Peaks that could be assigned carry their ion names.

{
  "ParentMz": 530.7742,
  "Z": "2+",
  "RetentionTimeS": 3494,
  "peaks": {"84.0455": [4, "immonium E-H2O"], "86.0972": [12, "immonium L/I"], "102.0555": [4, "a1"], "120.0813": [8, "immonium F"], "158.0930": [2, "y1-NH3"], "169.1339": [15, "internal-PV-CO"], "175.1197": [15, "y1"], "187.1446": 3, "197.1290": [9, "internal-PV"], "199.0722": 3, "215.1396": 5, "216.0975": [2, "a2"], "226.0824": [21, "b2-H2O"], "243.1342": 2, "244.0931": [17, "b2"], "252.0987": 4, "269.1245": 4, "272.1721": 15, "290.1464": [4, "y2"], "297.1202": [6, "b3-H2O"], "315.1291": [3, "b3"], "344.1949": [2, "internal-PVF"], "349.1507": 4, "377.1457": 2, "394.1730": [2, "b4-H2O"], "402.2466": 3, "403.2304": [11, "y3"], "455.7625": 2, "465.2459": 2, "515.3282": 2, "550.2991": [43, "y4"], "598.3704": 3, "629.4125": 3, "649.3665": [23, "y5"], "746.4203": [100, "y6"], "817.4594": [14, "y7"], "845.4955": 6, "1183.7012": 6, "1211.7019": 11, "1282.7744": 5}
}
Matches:
1. ENAPVFLDR 99%
Calculated mass: 1059.5349 Da; Intensity explained: 79%; Cleavages seen: 7 of 8; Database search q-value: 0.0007; Protein match: 1-phosphatidylinositol 4,5-bisphosphate phosphodiesterase beta-4 (PLCB4, Q15147); Residues: 300-308; Species: Homo sapiens; Observed mass: 1059.534 Da

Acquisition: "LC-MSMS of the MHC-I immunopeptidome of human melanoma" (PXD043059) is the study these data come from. The analysed material came from Homo sapiens. Sample conditions: extract: MHC class I immunoprecipitated peptides. Which protease was used? None; the peptides were measured undigested. Measurements were performed with orbitrap as the instrument.